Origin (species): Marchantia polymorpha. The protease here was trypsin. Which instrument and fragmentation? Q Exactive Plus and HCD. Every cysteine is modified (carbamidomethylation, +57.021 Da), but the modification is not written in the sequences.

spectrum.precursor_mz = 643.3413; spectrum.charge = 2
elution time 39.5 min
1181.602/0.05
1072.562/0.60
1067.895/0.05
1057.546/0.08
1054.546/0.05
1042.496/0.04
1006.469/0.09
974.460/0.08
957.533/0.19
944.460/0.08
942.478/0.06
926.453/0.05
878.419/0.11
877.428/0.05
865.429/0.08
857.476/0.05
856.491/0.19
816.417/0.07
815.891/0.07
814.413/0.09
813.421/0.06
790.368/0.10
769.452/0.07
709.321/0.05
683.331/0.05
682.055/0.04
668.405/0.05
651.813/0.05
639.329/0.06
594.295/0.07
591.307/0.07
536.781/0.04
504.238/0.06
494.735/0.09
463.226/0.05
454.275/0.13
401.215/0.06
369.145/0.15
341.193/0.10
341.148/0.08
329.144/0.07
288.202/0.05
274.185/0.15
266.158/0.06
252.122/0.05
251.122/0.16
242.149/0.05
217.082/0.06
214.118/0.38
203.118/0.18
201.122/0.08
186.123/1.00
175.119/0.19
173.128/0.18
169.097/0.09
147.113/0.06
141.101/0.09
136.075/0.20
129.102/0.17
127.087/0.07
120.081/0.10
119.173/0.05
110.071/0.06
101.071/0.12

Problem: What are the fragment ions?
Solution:
- 110.071: imm H
- 129.102: y1-H2O
- 147.113: y1
- 186.123: a2
- 214.118: b2
- 217.082: int. DT
- 266.158: y2-H2O
- 329.144: b3
- 341.193: y3
- 454.275: y4
- 536.781: y10^2+
- 668.405: y6
- 769.452: y7
- 856.491: y8
- 957.533: y9
- 1054.546: y10-H2O
- 1072.562: y10

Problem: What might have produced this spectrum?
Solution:
#1 NVDTSTTILGHK - near certain, 99%